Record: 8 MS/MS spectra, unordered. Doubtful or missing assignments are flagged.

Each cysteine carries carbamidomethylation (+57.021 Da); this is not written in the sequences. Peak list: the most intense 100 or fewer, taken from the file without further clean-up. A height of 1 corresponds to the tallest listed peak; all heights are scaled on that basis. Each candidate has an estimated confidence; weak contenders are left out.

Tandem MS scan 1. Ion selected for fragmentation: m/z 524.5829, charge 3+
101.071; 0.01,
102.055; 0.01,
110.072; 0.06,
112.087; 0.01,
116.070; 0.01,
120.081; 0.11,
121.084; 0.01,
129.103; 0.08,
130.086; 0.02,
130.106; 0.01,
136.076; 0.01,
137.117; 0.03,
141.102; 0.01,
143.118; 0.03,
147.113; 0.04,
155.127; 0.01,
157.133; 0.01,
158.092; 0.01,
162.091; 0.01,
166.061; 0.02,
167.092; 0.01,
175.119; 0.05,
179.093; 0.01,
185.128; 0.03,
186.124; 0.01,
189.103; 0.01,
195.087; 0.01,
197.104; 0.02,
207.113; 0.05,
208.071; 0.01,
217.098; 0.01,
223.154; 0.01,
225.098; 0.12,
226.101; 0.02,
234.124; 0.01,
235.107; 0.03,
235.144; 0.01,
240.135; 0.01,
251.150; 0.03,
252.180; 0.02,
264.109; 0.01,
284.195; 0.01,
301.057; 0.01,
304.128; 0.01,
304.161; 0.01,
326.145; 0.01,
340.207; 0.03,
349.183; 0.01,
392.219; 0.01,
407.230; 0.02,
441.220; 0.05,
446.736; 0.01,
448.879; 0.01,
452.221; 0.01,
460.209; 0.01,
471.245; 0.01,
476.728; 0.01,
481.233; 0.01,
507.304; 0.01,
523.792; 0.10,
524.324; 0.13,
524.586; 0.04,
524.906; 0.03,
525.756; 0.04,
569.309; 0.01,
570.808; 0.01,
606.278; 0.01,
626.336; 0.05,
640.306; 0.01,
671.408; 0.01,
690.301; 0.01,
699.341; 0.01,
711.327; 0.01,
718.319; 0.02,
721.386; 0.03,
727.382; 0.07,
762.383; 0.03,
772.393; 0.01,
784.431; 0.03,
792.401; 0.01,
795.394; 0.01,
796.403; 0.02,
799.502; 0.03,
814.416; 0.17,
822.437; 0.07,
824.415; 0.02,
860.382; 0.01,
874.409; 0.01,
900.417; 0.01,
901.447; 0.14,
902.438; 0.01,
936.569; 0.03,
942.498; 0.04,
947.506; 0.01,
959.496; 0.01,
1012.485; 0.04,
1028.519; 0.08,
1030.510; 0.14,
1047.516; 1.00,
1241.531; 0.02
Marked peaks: 185.128 (y_1 +R(+10.01)), 476.728 (y_7^2), 1241.531 (y_10 +SSD), 460.209 (y_11^3 +H), 718.319 (y_12^2 +G), 524.586 (precursor^3), 102.055 (imm. E), 110.072 (imm. H)
Best match: K(+8.01)GHSSDCNPETR(+10.01)R(+10.01)
Certainty: 25%

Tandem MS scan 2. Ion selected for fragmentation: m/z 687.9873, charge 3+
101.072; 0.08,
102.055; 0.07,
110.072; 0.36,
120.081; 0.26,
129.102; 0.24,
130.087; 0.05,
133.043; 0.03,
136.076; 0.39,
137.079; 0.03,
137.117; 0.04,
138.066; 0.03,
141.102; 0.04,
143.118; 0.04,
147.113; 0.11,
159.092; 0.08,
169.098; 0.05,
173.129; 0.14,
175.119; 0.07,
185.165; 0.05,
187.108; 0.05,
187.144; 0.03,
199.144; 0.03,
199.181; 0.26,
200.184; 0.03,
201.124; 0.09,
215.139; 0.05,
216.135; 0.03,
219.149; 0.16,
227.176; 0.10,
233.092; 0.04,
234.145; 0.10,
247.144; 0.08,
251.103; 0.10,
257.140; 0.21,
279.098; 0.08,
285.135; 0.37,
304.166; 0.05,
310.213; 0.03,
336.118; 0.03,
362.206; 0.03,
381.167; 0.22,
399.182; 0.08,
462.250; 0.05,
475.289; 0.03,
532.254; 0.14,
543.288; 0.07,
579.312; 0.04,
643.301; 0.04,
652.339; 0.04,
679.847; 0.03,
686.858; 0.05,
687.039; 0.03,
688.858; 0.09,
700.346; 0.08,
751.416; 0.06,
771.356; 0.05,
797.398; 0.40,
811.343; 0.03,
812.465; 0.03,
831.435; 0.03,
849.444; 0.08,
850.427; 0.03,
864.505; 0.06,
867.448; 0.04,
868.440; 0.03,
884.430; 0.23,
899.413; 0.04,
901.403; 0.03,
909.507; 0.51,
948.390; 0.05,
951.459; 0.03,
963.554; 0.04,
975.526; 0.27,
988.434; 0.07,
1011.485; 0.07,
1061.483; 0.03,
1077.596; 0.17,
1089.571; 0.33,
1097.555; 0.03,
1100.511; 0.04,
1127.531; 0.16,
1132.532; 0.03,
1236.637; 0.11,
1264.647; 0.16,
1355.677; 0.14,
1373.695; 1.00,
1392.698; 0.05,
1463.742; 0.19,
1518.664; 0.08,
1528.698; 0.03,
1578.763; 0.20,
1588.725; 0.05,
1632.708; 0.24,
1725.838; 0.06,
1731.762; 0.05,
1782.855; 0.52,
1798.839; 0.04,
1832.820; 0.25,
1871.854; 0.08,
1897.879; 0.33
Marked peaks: 175.119 (y_1 +R), 1011.485 (y_9), 1264.647 (y_11 +PR), 1392.698 (y_12 +Q), 1463.742 (y_13 +A), 1578.763 (y_14 +D), 1725.838 (y_15 +F), 1782.855 (y_16 +G), 1897.879 (y_17 +D), 279.098 (b_2 +YD), 336.118 (b_3 +G), 251.103 (a_2), 101.072 (imm. Q), 120.081 (imm. F), 136.076 (imm. Y), 137.079 (imm. Y iso1)
Best match: YDGFDAQPRPSSPTYFGR via the M+1 peak
Certainty: 98%
Formula: C93H129N25O29 | Explained intensity: 22% | Order not fixed by the main ion series: P8-R9, P10-G17

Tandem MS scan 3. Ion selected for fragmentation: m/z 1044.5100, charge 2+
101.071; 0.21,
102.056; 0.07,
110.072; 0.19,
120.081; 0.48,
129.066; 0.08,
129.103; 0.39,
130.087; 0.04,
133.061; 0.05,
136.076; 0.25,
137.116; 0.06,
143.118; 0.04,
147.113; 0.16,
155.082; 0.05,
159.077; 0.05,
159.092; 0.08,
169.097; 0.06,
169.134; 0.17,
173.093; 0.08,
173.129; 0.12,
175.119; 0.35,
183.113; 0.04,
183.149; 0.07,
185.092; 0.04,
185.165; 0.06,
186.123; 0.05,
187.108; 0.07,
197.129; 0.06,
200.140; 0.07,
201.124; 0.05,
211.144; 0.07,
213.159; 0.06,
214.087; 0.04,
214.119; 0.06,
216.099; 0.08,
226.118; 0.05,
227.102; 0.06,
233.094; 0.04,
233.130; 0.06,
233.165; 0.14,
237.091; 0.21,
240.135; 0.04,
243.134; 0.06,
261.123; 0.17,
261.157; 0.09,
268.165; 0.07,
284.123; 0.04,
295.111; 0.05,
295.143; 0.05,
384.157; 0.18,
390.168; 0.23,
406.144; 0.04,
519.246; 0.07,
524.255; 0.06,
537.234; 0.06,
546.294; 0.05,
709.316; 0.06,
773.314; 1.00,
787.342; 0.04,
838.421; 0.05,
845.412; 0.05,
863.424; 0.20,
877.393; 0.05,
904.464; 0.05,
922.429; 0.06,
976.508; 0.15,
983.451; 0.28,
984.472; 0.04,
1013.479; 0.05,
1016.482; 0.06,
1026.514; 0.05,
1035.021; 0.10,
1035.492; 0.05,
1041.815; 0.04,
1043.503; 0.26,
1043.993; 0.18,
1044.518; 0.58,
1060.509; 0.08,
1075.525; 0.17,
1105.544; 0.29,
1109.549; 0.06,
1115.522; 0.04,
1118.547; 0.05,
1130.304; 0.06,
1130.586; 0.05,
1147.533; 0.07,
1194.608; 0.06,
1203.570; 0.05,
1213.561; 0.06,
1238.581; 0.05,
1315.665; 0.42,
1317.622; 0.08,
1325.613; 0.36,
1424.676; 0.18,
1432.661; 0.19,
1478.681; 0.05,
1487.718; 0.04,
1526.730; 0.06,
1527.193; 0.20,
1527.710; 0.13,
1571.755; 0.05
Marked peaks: 237.091 (y_2 +M(+15.99)A), 384.157 (y_3 +F), 773.314 (y_6 +PYE), 983.451 (y_8 +PI), 216.099 (b_2 +TN), 524.255 (b_5 +GK(+8.01)D), 863.424 (b_8 +PEL), 976.508 (b_9 +L), 1105.544 (b_10 +E), 173.093 (y_2-CH4SO), 709.316 (y_6-CH4SO), 845.412 (b_8-H2O), 1035.492 (precursor-H2O^2), 390.168 (internal PYE), 537.234 (internal PYEF), 102.056 (imm. E), 120.081 (imm. F), 136.076 (imm. Y)
Best match: TNGK(+8.01)DPELLEPIPYEFM(+15.99)A
Certainty: 80%

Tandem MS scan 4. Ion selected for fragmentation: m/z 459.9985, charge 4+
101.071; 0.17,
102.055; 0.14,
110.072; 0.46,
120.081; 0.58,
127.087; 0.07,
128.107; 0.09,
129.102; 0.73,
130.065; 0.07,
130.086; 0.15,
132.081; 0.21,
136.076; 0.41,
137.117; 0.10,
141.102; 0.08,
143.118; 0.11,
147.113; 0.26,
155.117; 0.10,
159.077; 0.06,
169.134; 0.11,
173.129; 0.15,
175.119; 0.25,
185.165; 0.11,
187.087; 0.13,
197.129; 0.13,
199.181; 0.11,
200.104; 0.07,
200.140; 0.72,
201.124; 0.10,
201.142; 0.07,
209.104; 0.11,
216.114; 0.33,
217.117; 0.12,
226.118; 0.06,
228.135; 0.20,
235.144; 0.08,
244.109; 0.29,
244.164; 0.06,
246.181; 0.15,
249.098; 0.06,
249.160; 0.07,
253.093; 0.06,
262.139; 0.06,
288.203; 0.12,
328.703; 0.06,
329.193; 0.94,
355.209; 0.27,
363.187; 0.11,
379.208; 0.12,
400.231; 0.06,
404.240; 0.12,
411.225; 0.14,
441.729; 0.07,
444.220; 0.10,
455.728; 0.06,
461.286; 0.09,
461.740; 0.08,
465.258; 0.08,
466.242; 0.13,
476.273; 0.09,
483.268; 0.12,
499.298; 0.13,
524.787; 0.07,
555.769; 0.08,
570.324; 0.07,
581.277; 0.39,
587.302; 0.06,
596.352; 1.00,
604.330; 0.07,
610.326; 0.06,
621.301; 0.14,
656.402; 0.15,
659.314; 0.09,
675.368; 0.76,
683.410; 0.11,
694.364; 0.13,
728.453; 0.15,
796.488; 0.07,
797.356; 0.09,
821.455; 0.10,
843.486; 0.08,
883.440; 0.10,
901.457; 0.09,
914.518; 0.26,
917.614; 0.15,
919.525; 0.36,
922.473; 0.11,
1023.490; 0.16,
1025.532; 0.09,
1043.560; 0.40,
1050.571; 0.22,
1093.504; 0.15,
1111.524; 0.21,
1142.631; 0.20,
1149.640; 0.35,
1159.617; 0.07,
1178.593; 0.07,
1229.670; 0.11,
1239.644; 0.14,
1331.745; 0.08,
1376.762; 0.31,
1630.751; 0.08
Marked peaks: 147.113 (y_1 +K), 355.209 (y_3 +HA), 483.268 (y_4 +Q), 596.352 (y_5 +L), 129.102 (y_1-H2O), 130.086 (y_1-NH3), 200.140 (y_2-H2O), 201.124 (y_2-NH3), 465.258 (y_4-H2O), 466.242 (y_4-NH3), 120.081 (b_2-H2O^2), 797.356 (b_6-NH3), 455.728 (b_7-NH3^2), 1023.490 (b_8-H2O), 1111.524 (b_9-NH3), 555.769 (b_9-H2O^2), 101.071 (a_1), 379.208 (internal LQH), 102.055 (imm. E), 110.072 (imm. H), 136.076 (imm. Y), 201.142 (y_2-H2O iso1)
Best match: QKHQEYLNSILQHAK
Certainty: 90%
Formula: C81H129N25O24 | Mass error: +0.4 ppm | Explained intensity: 35% | Order not fixed by the main ion series: Q1-I10, H13-A14

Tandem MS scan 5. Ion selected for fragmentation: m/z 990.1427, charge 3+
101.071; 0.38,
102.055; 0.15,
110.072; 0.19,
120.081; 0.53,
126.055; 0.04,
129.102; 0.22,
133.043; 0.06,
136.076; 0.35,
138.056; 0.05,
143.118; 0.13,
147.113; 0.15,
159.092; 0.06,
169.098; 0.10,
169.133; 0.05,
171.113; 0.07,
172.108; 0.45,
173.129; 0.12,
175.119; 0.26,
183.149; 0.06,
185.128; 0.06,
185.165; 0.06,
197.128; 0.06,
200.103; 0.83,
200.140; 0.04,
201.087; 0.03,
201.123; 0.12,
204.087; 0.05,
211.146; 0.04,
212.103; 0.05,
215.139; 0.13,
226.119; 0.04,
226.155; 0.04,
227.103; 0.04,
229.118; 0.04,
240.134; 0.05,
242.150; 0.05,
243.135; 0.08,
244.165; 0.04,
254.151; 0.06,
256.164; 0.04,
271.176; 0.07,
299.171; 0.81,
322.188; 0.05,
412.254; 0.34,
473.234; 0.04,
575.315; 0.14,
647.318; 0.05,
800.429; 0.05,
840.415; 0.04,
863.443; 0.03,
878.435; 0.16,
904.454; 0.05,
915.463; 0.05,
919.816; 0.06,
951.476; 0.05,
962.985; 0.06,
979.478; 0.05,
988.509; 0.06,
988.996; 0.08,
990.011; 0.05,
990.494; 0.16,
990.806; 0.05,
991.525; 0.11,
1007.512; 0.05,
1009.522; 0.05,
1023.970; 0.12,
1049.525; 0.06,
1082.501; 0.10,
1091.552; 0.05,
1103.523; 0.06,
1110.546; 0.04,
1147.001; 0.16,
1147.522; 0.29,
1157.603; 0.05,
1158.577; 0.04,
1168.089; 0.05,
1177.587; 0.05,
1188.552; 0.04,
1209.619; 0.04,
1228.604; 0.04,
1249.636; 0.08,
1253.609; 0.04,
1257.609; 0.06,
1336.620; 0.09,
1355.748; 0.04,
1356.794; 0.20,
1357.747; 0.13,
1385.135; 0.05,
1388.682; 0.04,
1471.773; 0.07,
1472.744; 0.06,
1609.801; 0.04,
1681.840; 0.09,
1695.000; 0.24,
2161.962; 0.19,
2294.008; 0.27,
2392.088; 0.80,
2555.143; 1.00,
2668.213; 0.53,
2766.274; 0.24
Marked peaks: none made
Best match: no reliable match

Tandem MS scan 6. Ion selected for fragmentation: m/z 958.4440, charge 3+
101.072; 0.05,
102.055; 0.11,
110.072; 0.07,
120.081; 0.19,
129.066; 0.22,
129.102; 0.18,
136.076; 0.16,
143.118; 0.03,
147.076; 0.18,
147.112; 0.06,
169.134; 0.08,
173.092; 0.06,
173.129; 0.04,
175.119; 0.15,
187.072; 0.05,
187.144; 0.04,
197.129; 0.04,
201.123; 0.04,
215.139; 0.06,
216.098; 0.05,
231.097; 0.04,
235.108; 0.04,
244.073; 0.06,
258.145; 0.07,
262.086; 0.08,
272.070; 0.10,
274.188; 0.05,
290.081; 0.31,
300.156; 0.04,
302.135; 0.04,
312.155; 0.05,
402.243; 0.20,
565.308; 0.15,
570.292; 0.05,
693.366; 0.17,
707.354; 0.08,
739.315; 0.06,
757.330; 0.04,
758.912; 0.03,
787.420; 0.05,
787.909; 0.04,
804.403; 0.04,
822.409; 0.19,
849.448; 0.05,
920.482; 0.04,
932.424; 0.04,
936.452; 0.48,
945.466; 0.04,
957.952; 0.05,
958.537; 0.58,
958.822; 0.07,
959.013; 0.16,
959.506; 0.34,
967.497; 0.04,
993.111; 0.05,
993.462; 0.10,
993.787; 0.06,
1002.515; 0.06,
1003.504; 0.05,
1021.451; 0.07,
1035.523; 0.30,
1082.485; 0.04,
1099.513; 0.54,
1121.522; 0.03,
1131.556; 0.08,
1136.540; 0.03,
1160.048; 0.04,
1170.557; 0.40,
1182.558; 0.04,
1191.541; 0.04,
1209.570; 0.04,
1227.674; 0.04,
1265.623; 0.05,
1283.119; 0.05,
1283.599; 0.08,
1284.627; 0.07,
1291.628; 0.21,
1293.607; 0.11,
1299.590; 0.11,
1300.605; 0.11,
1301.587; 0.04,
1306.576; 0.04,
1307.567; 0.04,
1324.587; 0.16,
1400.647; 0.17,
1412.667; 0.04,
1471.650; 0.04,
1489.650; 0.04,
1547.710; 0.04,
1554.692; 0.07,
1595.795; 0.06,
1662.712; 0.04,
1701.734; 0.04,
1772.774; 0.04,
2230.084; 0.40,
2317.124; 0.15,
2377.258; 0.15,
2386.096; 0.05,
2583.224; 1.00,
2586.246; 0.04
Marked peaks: 175.119 (y_1 +R), 274.188 (y_2 +V), 402.243 (y_4 +GA), 565.308 (y_5 +Y), 693.366 (y_6 +Q), 822.409 (y_7 +E), 936.452 (y_8 +N), 1099.513 (y_9 +Y), 1170.557 (y_10 +A), 1299.590 (y_11 +E), 1400.647 (y_12 +T), 1547.710 (y_13 +F), 1662.712 (y_14 +D), 2386.096 (y_21), 1291.628 (y_23^2 +PV), 290.081 (b_2 +EC), 757.330 (b_6), 1209.570 (b_11), 1324.587 (b_12 +D), 1471.650 (b_13 +F), 1701.734 (b_15 +TE), 1772.774 (b_16 +A), 804.403 (y_7-H2O), 1082.485 (y_9-NH3), 1283.119 (y_23-NH3^2), 272.070 (b_2-H2O), 739.315 (b_6-H2O), 1021.451 (b_9-H2O), 1121.522 (b_10-NH3), 1191.541 (b_11-H2O), 1306.576 (b_12-H2O), 1307.567 (b_12-NH3), 1554.692 (b_14-H2O), 102.055 (a_1), 262.086 (a_2), 129.066 (internal GA), 169.134 (internal PV-CO), 187.072 (internal AD), 197.129 (internal PV), 231.097 (internal TE), 235.108 (internal AY), 302.135 (internal TEA), 312.155 (internal PVD), 101.072 (imm. Q), 120.081 (imm. F), 136.076 (imm. Y), 1300.605 (y_11 iso1)
Best match: ECPVDRPGQVADFTEAYNEQYGAVR via the M+2 peak
Certainty: 99%
Formula: C123H183N35O43S | Explained intensity: 49% | Order not fixed by the main ion series: E1-C2, P3-V4, D5-R6, P7-A11, G22-A23

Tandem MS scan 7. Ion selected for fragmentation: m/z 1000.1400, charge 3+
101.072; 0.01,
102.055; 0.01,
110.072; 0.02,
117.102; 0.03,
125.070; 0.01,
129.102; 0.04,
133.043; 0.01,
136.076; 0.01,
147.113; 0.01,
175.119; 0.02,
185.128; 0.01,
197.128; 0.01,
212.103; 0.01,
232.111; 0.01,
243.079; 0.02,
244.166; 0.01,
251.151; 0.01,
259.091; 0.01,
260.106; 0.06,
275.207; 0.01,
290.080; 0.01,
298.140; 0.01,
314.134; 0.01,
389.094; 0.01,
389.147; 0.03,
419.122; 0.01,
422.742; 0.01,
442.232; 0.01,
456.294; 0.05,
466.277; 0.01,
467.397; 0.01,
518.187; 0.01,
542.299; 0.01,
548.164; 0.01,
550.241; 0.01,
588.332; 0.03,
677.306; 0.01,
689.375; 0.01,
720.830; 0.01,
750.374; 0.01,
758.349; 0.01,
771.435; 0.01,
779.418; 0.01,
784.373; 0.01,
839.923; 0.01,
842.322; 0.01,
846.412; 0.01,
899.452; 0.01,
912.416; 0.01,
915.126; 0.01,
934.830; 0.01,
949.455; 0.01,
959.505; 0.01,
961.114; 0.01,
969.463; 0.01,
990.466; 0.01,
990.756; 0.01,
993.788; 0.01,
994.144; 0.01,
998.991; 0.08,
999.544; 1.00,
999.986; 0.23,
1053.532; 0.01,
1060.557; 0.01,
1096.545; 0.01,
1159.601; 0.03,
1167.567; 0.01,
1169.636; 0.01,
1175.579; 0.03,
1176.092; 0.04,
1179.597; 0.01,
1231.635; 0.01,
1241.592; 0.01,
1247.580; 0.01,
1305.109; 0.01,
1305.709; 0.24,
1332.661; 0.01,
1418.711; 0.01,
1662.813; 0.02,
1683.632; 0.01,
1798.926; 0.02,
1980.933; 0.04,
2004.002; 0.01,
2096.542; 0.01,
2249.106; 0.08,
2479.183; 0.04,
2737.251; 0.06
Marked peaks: 147.113 (y_1 +K), 275.207 (y_2 +K), 588.332 (y_5 +PTD), 689.375 (y_6 +T), 1060.557 (y_10), 1159.601 (y_11 +V), 1418.711 (y_14 +STA), 2004.002 (y_20), 1096.545 (y_22^2 +ST), 2249.106 (y_23 +G), 1175.579 (y_24^2 +T), 2479.183 (y_25 +E), 2737.251 (y_27 +EE), 260.106 (b_2 +VC), 389.147 (b_3 +E), 518.187 (b_4 +E), 129.102 (y_1-H2O), 232.111 (a_2), 993.788 (precursor-NH3^3), 314.134 (internal PTD), 419.122 (internal CEE), 548.164 (internal CEEE), 101.072 (imm. Q), 102.055 (imm. E), 133.043 (imm. C(cam))
Best match: VCEEETGSTSIQAADSTAVNGSITPTDKK via the M+2 peak
Certainty: 90%
Formula: C121H202N34O52S | Explained intensity: 20% | Order not fixed by the main ion series: V1-C2, S8-T9, S10-D15, S16-A18, N20-I23, P25-D27

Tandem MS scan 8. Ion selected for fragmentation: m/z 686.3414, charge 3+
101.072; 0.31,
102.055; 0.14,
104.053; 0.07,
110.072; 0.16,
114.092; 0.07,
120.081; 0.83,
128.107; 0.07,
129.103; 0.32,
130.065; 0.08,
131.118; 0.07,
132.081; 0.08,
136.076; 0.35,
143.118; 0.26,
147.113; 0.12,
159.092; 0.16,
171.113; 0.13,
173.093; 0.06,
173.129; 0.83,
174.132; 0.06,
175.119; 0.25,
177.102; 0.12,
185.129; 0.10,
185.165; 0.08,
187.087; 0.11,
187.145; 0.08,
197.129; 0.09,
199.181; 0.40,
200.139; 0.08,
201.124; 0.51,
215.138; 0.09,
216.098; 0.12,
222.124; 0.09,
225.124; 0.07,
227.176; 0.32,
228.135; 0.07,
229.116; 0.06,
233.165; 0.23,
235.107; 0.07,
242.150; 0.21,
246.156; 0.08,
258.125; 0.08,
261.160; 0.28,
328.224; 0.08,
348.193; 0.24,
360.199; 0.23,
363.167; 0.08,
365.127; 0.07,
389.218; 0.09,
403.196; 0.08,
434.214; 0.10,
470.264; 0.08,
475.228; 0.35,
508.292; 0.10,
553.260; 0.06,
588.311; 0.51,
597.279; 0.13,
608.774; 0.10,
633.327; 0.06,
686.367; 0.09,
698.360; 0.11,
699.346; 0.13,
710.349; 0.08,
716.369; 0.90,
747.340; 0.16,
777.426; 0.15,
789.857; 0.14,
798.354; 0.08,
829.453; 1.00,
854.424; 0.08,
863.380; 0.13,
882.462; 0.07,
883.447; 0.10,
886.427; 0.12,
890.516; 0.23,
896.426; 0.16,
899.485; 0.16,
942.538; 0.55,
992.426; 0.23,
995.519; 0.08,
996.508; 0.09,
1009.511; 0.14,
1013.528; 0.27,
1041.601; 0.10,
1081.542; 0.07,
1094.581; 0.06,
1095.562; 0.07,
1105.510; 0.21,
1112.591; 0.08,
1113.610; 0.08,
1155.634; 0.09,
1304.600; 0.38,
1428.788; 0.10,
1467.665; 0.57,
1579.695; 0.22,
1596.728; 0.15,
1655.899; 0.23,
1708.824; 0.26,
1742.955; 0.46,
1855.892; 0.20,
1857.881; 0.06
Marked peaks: 175.119 (y_1 +R), 246.156 (y_2 +A), 434.214 (y_4 +GM), 597.279 (y_5 +Y), 863.380 (y_7 +EH), 992.426 (y_8 +E), 1105.510 (y_9 +L), 553.260 (y_9^2), 1304.600 (y_11 +AQ), 1467.665 (y_12 +Y), 798.354 (y_13^2 +Q), 1708.824 (y_14 +L), 1855.892 (y_15 +F), 201.124 (b_2 +SI), 348.193 (b_3 +F), 608.774 (y_10-NH3^2), 789.857 (y_13-NH3^2), 173.129 (a_2), 363.167 (internal QYA), 389.218 (internal FLQ), 101.072 (imm. Q), 102.055 (imm. E), 104.053 (imm. M), 110.072 (imm. H), 120.081 (imm. F), 136.076 (imm. Y), 174.132 (a_2 iso1)
Best match: SIFLQYAQLEEHYGMAR via the M+1 peak
Certainty: 99%
Formula: C93H138N24O27S | Explained intensity: 35% | Order not fixed by the main ion series: S1-I2, A7-Q8, E11-H12, G14-M15

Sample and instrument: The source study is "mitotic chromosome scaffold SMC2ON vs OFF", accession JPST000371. In terms of species, the sample is from Gallus gallus. Digest: trypsin. Data acquired on LTQ Orbitrap Velos.